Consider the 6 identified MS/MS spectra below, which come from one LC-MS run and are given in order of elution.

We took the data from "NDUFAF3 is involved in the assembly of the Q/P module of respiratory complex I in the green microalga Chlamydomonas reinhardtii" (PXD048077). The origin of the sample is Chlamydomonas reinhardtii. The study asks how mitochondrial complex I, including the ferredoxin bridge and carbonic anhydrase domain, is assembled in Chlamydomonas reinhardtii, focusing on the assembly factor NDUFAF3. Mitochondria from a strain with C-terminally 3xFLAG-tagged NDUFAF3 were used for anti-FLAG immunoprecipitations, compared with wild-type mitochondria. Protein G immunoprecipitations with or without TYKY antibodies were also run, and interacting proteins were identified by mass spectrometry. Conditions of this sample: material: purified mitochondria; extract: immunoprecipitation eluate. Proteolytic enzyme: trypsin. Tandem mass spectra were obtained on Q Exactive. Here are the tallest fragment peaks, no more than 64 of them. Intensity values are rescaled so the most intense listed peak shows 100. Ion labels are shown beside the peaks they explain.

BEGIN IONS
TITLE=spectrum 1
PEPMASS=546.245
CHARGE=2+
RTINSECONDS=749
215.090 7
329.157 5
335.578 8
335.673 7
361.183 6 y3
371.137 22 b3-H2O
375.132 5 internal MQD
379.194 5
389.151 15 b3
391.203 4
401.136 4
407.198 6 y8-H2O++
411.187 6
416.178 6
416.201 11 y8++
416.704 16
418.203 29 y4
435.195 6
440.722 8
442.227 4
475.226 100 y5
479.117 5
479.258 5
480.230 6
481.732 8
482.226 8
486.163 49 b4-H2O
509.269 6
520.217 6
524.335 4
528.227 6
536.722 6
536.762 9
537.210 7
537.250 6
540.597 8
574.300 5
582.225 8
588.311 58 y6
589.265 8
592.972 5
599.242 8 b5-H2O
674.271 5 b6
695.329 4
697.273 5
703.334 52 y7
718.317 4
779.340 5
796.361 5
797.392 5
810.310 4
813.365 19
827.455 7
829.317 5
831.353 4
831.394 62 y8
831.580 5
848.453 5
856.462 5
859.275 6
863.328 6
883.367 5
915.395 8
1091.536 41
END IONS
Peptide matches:
1. EMQDLGGGER (confidence 99%)
Monoisotopic mass: 1090.4713 Da; Order taken from the database: E1-M2, G8-R10

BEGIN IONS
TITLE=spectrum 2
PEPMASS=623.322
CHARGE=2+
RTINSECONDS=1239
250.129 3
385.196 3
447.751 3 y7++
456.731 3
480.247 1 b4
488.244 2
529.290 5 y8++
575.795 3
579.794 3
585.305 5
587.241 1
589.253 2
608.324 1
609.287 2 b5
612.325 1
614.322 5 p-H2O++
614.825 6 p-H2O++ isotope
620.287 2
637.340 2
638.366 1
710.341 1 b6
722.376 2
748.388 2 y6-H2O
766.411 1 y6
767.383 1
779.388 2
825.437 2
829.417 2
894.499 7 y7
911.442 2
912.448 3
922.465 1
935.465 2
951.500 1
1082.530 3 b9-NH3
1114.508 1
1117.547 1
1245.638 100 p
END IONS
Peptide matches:
1. STYKETFLEK (confidence 90%)
Monoisotopic mass: 1244.6289 Da; Order taken from the database: S1-T2, F7-K10

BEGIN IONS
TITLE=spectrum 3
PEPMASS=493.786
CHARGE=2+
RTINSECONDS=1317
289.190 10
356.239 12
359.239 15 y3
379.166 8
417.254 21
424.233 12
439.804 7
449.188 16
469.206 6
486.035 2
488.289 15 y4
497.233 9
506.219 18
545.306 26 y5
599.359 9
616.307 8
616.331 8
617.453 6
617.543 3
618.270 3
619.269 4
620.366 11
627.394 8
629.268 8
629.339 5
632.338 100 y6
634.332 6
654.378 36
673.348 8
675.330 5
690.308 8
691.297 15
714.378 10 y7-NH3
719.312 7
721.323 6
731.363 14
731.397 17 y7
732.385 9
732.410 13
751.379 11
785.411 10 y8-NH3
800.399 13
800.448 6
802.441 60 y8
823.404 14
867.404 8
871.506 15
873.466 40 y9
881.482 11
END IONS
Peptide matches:
1. LAAVSGELAR (confidence 99%)
Monoisotopic mass: 985.5556 Da; Order taken from the database: L8-R10

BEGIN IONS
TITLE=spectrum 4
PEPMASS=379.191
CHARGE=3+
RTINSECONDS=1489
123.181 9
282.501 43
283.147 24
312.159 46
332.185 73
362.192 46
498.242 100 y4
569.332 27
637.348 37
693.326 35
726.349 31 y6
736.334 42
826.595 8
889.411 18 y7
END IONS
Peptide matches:
1. VFYDLHDAR (confidence 90%)
Monoisotopic mass: 1134.5458 Da; Order taken from the database: V1-F2, D4-L5, H6-R9

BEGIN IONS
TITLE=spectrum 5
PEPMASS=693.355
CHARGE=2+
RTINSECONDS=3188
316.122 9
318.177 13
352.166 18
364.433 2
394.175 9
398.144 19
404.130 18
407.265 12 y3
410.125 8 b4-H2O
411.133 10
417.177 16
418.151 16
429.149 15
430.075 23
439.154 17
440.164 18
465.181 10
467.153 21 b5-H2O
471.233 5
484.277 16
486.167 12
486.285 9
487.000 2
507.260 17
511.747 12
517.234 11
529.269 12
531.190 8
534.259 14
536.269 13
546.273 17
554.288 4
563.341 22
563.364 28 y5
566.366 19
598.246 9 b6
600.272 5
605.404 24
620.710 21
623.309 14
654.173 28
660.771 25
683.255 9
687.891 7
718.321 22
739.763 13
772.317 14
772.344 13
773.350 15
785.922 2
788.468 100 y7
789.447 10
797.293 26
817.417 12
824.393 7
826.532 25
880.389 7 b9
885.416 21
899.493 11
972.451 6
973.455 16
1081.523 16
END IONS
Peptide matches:
1. [Gln->pyro-Glu]-QDNSGIPQGVFIK (confidence 90%)
Monoisotopic mass: 1384.6987 Da; Order taken from the database: Q1-I6, P7-Q8, F11-K13

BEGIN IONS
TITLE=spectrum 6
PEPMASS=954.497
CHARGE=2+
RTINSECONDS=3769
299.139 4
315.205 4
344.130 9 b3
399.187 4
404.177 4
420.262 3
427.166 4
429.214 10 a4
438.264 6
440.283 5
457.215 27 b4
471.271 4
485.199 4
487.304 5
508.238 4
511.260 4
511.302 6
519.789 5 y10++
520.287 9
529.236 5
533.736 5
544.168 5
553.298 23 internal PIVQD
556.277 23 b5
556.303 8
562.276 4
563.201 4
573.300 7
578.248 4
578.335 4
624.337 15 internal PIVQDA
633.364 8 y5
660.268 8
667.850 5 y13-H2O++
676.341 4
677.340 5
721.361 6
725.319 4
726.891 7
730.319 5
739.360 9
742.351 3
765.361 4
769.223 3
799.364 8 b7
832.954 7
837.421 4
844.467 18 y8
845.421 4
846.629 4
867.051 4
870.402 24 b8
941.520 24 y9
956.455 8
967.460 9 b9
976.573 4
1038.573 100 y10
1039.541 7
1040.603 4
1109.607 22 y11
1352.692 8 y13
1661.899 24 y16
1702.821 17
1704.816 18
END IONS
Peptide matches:
1. DMPIVQDAPPPGGFPTIR (confidence 99%)
Monoisotopic mass: 1906.9611 Da; Order taken from the database: D1-M2, Q6-D7, P11-G13, F14-R18